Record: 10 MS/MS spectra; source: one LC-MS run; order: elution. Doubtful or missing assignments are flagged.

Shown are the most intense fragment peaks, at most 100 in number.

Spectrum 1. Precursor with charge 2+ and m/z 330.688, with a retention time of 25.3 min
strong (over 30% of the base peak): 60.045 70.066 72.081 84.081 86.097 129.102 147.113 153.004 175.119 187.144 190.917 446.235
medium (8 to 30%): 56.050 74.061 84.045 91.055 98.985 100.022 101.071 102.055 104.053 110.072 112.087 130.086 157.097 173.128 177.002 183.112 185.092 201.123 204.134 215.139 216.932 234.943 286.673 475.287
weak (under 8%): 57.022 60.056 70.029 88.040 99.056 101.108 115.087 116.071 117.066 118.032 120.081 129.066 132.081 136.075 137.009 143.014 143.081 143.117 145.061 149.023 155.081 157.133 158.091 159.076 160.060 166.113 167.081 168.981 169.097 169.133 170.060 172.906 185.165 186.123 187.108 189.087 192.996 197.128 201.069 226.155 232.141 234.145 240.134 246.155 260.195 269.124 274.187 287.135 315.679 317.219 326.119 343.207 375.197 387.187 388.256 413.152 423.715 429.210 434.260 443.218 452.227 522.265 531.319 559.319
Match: SPSALGK via the M+1 peak [strong]
PTMs: none | Stretches of unproven order: none
Assignments:
60.045 a1
70.066 imm P
84.081 imm K-NH3
86.097 imm L/I
101.108 imm K
129.102 y1-H2O
130.086 y1-NH3
147.113 y1
157.097 a2
167.081 b2-H2O
185.092 b2
186.123 y2-H2O
187.108 y2-NH3
204.134 y2
286.673 y6 2+
317.219 y3
388.256 y4
475.287 y5

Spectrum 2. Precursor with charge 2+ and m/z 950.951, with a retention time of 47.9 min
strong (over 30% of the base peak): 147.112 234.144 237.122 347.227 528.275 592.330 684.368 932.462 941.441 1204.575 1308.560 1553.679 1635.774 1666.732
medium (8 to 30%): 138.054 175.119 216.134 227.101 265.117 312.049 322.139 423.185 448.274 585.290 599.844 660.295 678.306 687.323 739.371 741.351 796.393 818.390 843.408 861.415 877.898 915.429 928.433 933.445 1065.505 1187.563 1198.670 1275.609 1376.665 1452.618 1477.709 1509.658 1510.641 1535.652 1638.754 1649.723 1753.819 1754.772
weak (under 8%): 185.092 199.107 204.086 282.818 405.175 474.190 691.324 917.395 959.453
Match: TYGTTTAPRDEDGSTLSK via the M+1 peak [very strong]
PTMs: none | Stretches of unproven order: T1-Y2, P8-D12, G13-S14
Assignments:
147.112 y1
216.134 y2-H2O
234.144 y2
237.122 a2
265.117 b2
322.139 b3
347.227 y3
405.175 b4-H2O
423.185 b4
448.274 y4
592.330 y6
678.306 b7-H2O
818.390 y16 2+
941.441 parent-H2O 2+
1204.575 y11
1275.609 y12
1308.560 b12
1376.665 y13
1452.618 b14
1477.709 y14
1535.652 b15-H2O
1553.679 b15
1635.774 y16
1638.754 a16
1649.723 b16-NH3
1666.732 b16

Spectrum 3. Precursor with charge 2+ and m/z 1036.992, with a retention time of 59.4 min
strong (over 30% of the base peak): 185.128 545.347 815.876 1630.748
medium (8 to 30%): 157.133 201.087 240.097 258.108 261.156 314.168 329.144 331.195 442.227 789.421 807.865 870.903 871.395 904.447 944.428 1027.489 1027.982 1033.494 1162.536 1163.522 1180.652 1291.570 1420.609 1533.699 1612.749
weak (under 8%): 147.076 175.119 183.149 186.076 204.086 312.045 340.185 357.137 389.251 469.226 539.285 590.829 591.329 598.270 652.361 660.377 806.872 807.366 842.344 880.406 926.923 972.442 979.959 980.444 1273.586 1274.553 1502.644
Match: IAEQPLEEEEDEDRKNK via the M+1 peak [very strong]
PTMs: none | Stretches of unproven order: N16-K17
Assignments:
157.133 a2
185.128 b2
201.087 internal AE
240.097 internal EQ-H2O
258.108 internal EQ
261.156 y2
314.168 b3
329.144 internal AEQ
340.185 internal PLE
389.251 y3
442.227 b4
469.226 internal PLEE
539.285 b5
545.347 y4
598.270 internal PLEEE
652.361 b6
660.377 y5
789.421 y6
806.872 y13-H2O 2+
807.366 y13-NH3 2+
807.865 y13-NH3 2+ 13C
815.876 y13 2+
870.903 y14-H2O 2+
871.395 y14-NH3 2+
904.447 y7
944.428 y15 2+
979.959 y16 2+
1027.489 parent-H2O 2+
1027.982 parent-NH3 2+
1033.494 y8
1162.536 y9
1273.586 y10-H2O
1274.553 y10-NH3
1291.570 y10
1420.609 y11
1533.699 y12
1612.749 y13-H2O
1630.748 y13

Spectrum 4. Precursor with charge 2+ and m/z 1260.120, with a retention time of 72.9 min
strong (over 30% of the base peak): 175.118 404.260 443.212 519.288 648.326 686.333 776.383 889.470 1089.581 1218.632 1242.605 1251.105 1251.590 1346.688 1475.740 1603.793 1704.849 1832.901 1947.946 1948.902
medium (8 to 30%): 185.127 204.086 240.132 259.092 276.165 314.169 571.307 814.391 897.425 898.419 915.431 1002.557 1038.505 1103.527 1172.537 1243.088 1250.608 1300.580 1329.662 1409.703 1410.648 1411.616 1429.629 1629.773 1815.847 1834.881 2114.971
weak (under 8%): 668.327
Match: ALEEKDQTQEQESLLQEDKTR via the M+1 peak [very strong]
PTMs: none | Stretches of unproven order: A1-L2
Assignments:
175.118 y1
185.127 b2
259.092 internal EE
276.165 y2
314.169 b3
404.260 y3
443.212 b4
519.288 y4
571.307 b5
648.326 y5
668.327 b6-H2O
686.333 b6
776.383 y6
814.391 b7
889.470 y7
897.425 b8-H2O
898.419 b8-NH3
915.431 b8
1002.557 y8
1038.505 y17 2+
1089.581 y9
1172.537 b10
1218.632 y10
1250.608 parent-H2O 2+
1251.105 parent-NH3 2+
1300.580 b11
1329.662 y11-NH3
1346.688 y11
1411.616 b12-H2O
1429.629 b12
1475.740 y12
1603.793 y13
1629.773 b14
1704.849 y14
1815.847 y15-NH3
1832.901 y15
1947.946 y16
2114.971 b18

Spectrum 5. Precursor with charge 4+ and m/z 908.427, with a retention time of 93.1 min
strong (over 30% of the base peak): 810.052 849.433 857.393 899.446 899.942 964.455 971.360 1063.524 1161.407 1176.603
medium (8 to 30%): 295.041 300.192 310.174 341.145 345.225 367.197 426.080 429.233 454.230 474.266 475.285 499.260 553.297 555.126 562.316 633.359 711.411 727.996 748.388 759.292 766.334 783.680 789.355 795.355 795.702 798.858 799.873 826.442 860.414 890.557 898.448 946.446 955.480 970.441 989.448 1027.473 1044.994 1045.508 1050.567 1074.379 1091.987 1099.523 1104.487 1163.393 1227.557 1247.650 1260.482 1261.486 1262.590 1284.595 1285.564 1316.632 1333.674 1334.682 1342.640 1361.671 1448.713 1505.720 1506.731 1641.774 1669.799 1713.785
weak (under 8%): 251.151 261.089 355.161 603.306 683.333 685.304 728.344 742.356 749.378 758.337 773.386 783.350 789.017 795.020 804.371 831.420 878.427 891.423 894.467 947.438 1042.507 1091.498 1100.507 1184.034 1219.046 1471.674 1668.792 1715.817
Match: SLVEPKEDEKGGDVDDPENQNSALVDTDASGGLTK via the M+1 peak [moderate]; alternatively SLVEPKEDEKGGDVDDPENQ(+0.98)NSALVDTDASGGLTK [very weak]; alternatively SLVEPKEDEKGGDVDDPEN(+0.98)QNSALVDTDASGGLTK [very weak]
Assignments, assuming the first:
300.192 b3
341.145 internal PEN
429.233 b4
475.285 y5
562.316 y6
633.359 y7
685.304 b19 3+
727.996 b20 3+
742.356 b14 2+
748.388 y8
795.020 b22 3+
795.355 b22 3+ 13C
799.873 b15 2+
831.420 y9-H2O
849.433 y9
857.393 b16 2+
898.448 b8
899.446 b8 13C
946.446 y10-H2O
947.438 y10-NH3
964.455 y10
970.441 b18 2+
1027.473 b19 2+
1045.508 y11-H2O
1063.524 y11
1091.498 b20 2+
1176.603 y12
1219.046 b23-NH3 2+
1227.557 b23 2+
1247.650 y13
1334.682 y14
1448.713 y15
1713.785 b16

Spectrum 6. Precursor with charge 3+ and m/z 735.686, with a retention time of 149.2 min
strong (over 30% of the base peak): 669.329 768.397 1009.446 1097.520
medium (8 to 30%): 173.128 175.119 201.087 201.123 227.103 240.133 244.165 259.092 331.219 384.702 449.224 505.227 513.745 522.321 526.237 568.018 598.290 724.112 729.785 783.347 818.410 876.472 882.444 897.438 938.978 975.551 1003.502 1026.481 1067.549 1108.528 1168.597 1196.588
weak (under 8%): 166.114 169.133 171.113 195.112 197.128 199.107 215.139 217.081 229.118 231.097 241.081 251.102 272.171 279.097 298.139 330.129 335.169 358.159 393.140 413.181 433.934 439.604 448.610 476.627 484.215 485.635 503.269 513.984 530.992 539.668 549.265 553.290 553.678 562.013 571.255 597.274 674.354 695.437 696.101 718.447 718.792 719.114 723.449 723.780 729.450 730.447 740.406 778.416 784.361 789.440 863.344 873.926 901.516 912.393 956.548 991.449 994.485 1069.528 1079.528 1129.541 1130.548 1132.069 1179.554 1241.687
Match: no reliable match

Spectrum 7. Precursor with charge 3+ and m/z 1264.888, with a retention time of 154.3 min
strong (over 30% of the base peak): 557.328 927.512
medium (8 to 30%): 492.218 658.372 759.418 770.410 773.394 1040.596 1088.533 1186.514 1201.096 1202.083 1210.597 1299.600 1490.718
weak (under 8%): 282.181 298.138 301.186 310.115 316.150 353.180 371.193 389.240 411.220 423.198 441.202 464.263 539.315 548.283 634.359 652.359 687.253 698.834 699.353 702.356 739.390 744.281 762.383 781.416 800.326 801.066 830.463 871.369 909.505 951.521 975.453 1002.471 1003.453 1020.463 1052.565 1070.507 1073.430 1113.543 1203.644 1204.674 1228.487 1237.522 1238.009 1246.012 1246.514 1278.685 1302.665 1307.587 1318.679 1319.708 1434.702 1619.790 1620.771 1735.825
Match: GHDLS(+79.97)PLASDILTNTSGS(+79.97)MDEGDDYLPATTPALEK via the M+1 peak [weak]; alternatively GHDLS(+79.97)PLASDILTNTS(+79.97)GSMDEGDDYLPATTPALEK via the M+1 peak [very weak]; alternatively GHDLS(+79.97)PLASDILTNT(+79.97)SGSMDEGDDYLPATTPALEK via the M+1 peak [very weak]
Same sequence; the site is what is uncertain.
Assignments, assuming the first:
282.181 internal PLA
298.138 internal SDI-H2O
310.115 b3
316.150 internal SDI
371.193 internal PATT
389.240 y3
411.220 internal PALE
423.198 b4
464.263 y9 2+
492.218 b5-H3PO4
539.315 y5-H2O
557.328 y5
658.372 y6
687.253 b6
702.356 b7-H3PO4
759.418 y7
773.394 b8-H3PO4
800.326 b7
830.463 y8
871.369 b8
909.505 y9-H2O
927.512 y9
975.453 b10-H3PO4
1040.596 y10
1073.430 b10
1088.533 b11-H3PO4
1186.514 b11
1203.644 y11
1228.487 b23-H2O 2+
1238.009 y23-H2O 2+
1246.012 b24-H3PO4 2+
1246.514 b24-H3PO4 2+ 13C
1299.600 b12
1302.665 b13-H3PO4
1318.679 y12
1490.718 y14
1619.790 y15

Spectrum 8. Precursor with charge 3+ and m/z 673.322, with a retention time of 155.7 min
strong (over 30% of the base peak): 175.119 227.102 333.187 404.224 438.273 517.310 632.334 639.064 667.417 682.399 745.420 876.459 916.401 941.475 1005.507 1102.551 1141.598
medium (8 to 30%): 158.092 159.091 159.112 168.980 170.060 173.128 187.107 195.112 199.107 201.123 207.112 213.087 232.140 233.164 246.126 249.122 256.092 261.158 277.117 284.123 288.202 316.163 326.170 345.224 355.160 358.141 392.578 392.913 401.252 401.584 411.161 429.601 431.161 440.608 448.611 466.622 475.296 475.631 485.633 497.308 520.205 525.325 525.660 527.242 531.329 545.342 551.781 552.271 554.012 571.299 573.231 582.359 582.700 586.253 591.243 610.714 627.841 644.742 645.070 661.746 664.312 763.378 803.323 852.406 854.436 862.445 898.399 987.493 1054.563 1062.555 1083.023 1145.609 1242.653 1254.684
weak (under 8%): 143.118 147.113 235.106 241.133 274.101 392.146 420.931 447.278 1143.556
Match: N(+0.98)GTVM(+15.99)APDLPEMLDLAGTR [very strong]
PTMs: deamidation on N1 and oxidation on M5 | Stretches of unproven order: N1-T3, V4-M5, P7-D8, G17-T18
Assignments:
158.092 y1-NH3
175.119 y1
256.092 b3-H2O
274.101 b3
284.123 internal APD
316.163 y3-NH3
326.170 internal PDL
333.187 y3
355.160 b4-H2O
358.141 internal PEM
404.224 y4
431.161 internal M(+15.99)APD
517.310 y5
520.205 b5
527.242 b6-CH4SO
551.781 y10 2+
573.231 b6-H2O
586.253 internal PEMLD
591.243 b6
632.334 y6
745.420 y7
803.323 b8
852.406 b9-CH4SO
876.459 y8
898.399 b9-H2O
916.401 b9
987.493 y9-H2O
1005.507 y9
1102.551 y10

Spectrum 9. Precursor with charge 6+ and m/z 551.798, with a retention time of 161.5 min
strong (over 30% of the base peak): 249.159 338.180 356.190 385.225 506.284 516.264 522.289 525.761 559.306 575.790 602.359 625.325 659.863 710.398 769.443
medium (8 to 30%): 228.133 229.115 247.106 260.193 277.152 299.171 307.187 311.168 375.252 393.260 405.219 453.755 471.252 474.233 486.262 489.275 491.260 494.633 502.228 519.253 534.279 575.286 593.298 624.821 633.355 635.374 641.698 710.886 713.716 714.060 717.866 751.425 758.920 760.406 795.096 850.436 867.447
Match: YLGQGLQYGSVTDLRHPTDLLAHPLPMRR via the M+1 peak [strong]
PTMs: none | Stretches of unproven order: Y1-L2, G3-G5, L6-Q7, Y8-V11, T12-D13, L14-H16, P24-L25, P26-R29
Assignments:
229.115 internal DL
249.159 a2
277.152 b2
299.171 internal LGQ
356.190 internal LGQG
385.225 y6 2+
453.755 y7 2+
486.262 internal TDLR
489.275 y8 2+
491.260 a5
502.228 b5-NH3
506.284 y13 3+
519.253 b5
559.306 y4
602.359 y10 2+
641.698 y16 3+
659.863 y11 2+
710.398 y12 2+
713.716 y18 3+
758.920 y13 2+
760.406 b7
769.443 y6

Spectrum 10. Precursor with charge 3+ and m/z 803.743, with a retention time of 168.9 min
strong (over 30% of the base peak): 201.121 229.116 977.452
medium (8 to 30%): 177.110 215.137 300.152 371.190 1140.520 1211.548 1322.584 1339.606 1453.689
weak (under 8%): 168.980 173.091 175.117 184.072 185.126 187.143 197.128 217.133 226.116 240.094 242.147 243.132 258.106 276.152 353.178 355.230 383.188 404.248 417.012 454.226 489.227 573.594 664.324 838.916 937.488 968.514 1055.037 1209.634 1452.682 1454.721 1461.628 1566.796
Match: DLATALEQLLQAYPTDMEKEK via the M+2 peak [very strong]
PTMs: none | Stretches of unproven order: D1-L2, T4-L9, P14-D16, M17-E18, E20-K21
Assignments:
173.091 internal AT
185.126 internal LA
201.121 a2
215.137 internal LE-CO
229.116 b2
240.094 internal EQ-H2O
242.147 internal QL
243.132 internal LE
258.106 internal EQ
276.152 y2
300.152 b3
353.178 internal LEQ-H2O
355.230 internal QLL
371.190 internal LEQ
383.188 b4-H2O
404.248 y3
454.226 b5-H2O
489.227 y8 2+
664.324 y5
838.916 y14-NH3 2+
937.488 b9-H2O
977.452 y8
1140.520 y9
1211.548 y10
1322.584 y11-NH3
1339.606 y11
1452.682 y12
1453.689 y12 13C

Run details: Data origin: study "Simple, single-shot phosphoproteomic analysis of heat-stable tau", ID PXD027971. Species listed for the study: Macaca mulatta and Rattus norvegicus. Sample details: material: dorsolateral prefrontal cortex; time: 25.3 years of age; age group: aged; extract: heat-stable fraction, total lysate (unenriched). The protease used was trypsin. The measurements were made on Q Exactive.